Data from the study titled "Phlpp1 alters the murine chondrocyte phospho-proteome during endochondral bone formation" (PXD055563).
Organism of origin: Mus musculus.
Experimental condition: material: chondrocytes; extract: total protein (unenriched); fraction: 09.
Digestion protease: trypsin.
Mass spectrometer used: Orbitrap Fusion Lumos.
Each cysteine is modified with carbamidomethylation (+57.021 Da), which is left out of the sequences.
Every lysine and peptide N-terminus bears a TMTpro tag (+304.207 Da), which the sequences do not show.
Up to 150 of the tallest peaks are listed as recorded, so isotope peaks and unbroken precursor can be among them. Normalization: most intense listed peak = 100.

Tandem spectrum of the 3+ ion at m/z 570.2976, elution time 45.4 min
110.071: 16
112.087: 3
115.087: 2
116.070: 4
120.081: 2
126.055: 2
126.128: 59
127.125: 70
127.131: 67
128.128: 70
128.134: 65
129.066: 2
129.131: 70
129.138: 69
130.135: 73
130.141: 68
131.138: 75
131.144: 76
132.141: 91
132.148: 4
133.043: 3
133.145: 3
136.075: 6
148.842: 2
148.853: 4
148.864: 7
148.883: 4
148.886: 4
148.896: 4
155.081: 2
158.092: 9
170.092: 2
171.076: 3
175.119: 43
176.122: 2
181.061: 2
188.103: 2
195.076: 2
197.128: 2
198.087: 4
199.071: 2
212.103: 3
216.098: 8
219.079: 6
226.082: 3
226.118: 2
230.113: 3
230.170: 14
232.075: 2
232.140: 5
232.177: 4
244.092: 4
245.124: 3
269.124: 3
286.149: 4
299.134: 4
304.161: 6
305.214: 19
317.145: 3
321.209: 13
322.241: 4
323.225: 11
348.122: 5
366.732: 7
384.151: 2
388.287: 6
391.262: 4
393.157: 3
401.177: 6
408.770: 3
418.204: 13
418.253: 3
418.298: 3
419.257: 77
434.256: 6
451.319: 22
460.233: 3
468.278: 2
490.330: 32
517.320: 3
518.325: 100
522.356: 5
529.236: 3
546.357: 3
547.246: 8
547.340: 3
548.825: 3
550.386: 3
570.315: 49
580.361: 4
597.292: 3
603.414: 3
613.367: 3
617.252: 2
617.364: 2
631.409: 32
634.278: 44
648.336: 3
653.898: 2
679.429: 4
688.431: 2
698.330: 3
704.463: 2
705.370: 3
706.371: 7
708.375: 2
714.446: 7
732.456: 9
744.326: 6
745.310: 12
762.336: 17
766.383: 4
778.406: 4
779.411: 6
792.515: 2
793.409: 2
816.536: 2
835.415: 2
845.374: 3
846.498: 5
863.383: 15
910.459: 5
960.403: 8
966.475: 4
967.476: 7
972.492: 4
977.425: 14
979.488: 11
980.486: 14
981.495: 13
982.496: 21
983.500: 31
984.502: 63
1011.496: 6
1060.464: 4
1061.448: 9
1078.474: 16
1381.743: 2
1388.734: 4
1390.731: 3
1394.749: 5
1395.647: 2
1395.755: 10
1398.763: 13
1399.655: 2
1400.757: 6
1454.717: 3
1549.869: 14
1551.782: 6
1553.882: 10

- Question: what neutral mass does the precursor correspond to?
  1707.871 Da. Working: subtract the proton mass 1.00728 from the m/z, then multiply by 3.

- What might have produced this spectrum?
  NVLTNTQSENER
ID confidence: 0.99

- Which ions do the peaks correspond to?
  m/z 112.087: Imm-R-NH3
m/z 126.128: reporter ion
m/z 127.125: reporter ion
m/z 127.131: reporter ion
m/z 128.128: reporter ion
m/z 128.134: reporter ion
m/z 129.131: reporter ion
m/z 129.138: reporter ion
m/z 130.135: reporter ion
m/z 130.141: reporter ion
m/z 131.138: reporter ion
m/z 131.144: reporter ion
m/z 132.141: reporter ion
m/z 132.148: reporter ion
m/z 133.145: reporter ion
m/z 158.092: y1-NH3
m/z 175.119: y1
m/z 176.122: y1 M+1
m/z 188.103: internal TN-CO
m/z 198.087: internal TN-H2O
m/z 212.103: internal TQ-H2O
m/z 216.098: internal TN
m/z 226.082: internal EN-H2O
m/z 230.113: internal TQ
m/z 244.092: internal EN
m/z 286.149: y2-H2O
m/z 299.134: internal TNT-H2O
m/z 304.161: y2
m/z 305.214: whole tag
m/z 317.145: internal TNT
m/z 391.262: a1
m/z 401.177: y3-NH3
m/z 418.204: y3
m/z 419.257: b1
m/z 490.330: a2
m/z 518.325: b2
m/z 529.236: y4-H2O
m/z 547.246: y4
m/z 603.414: a3
m/z 617.252: y5-NH3
m/z 631.409: b3
m/z 634.278: y5
m/z 704.463: a4
m/z 714.446: b4-H2O
m/z 732.456: b4
m/z 744.326: y6-H2O
m/z 745.310: y6-NH3
m/z 762.336: y6
m/z 845.374: y7-H2O
m/z 846.498: b5
m/z 863.383: y7
m/z 960.403: y8-NH3
m/z 977.425: y8
m/z 1060.464: y9-H2O
m/z 1061.448: y9-NH3
m/z 1078.474: y9

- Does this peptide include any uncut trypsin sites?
  No missed sites.

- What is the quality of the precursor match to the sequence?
  The calculated value is m/z 570.2977, and the resulting error is -0.2 ppm.

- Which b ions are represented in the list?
  b1, b2, b3, b4 and b5.

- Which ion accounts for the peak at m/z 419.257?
  At m/z 419.257: b1, corresponding to the first residue (N), charge 1+.